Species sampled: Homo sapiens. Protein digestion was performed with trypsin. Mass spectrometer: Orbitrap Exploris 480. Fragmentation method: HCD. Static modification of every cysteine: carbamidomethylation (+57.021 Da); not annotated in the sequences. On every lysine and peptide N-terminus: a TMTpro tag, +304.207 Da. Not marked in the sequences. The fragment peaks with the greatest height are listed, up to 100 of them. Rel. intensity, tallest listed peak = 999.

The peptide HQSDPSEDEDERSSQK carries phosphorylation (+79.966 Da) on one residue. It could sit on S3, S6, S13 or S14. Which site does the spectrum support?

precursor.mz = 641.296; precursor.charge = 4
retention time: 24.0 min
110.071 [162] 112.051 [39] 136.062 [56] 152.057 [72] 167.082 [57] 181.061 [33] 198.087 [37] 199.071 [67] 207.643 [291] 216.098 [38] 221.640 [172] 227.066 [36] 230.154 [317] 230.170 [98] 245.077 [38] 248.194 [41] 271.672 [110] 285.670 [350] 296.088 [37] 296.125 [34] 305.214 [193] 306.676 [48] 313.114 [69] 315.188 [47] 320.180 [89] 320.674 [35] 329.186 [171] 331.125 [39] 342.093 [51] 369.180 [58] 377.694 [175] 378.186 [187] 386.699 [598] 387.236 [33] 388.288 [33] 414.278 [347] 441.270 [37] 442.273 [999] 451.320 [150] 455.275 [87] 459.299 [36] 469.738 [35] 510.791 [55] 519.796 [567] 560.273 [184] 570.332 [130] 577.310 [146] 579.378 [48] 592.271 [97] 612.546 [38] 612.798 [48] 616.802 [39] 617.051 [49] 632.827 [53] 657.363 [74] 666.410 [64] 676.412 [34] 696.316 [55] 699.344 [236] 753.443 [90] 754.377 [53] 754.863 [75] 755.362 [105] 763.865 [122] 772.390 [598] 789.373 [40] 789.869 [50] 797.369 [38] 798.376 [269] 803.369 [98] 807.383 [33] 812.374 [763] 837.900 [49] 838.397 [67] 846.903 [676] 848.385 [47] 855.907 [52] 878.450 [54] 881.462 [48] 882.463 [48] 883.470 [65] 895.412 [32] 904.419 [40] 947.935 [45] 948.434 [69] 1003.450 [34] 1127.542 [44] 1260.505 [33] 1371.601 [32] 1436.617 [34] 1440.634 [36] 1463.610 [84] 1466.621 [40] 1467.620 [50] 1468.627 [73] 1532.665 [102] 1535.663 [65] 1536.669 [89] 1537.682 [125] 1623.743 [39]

Putting the modification on S6 matches b3++ at 329.186, b4++ at 386.699 and b4+ at 772.390; putting it on S3 does not. Judged by y6++ at 519.796, y7++ at 577.310 and y9++ at 699.344, the fit is to S6 and not to S13. Judged by y6++ at 519.796, y7++ at 577.310 and y9++ at 699.344, the fit is to S6 and not to S14. S6 bears the modification, and the peptide is HQSDPS[Phospho]EDEDERSSQK.

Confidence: almost certain, 99%
Explained peaks: 110.071 [immonium H], 198.087 [int(QS-H2O)], 216.098 [int(QS)], 221.640 [b1++], 227.066 [int(ED-H2O)], 245.077 [int(ED)], 285.670 [b2++], 305.214 [whole tag], 313.114 [int(QSD-H2O)], 320.180 [b3-H2O++], 320.674 [b3-NH3++], 329.186 [b3++], 331.125 [int(QSD)], 377.694 [b4-H2O++], 378.186 [b4-NH3++], 386.699 [b4++], 414.278 [a1+], 442.273 [b1+], 451.320 [y1+], 455.275 [y5++], 469.738 [b6-H3PO4++], 510.791 [y6-H2O++], 519.796 [y6++], 570.332 [b2+], 577.310 [y7++], 579.378 [y2+], 616.802 [precursor-H3PO4++++], 617.051 [precursor-H3PO4++++ M+1], 632.827 [y8-H2O++], 657.363 [b3+], 666.410 [y3+], 699.344 [y9++], 753.443 [y4+], 754.377 [b4-H2O+], 754.863 [y10-H2O++], 755.362 [b4-NH3+], 763.865 [y10++], 772.390 [b4+], 798.376 [y11-H3PO4++], 846.903 [y12-H3PO4++], 904.419 [y13-H3PO4++], 947.935 [y14-H3PO4++], 948.434 [y14-H3PO4++ M+1]